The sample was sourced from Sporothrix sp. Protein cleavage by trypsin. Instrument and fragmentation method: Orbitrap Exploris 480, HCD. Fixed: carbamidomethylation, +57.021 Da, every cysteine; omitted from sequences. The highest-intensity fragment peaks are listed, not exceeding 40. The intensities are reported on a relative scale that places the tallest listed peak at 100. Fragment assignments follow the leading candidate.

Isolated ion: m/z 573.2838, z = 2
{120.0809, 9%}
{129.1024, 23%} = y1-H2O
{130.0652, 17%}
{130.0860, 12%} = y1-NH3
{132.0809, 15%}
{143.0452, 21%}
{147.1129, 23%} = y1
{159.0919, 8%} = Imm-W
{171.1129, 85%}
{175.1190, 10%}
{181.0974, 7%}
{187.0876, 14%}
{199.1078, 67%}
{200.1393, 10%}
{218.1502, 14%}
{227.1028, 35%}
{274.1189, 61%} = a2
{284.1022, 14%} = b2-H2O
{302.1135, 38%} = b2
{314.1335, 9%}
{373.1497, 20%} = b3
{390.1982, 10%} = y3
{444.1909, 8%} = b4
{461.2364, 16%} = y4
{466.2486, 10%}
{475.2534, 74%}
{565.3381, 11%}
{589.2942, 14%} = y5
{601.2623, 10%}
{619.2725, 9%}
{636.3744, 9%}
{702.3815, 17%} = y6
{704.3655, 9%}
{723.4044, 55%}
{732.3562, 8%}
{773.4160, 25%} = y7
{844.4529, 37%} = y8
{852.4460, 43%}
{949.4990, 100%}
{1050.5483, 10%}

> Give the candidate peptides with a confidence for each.
DWAAIQANEK, probability 0.99

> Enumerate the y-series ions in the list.
y1, y3, y4, y5, y6, y7 and y8.

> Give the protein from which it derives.
Vesicle coat component (ERV25, A0ABP0BTQ0, Sporothrix eucalyptigena), residues 129 to 138 (not unique: other genes encoding it, 1).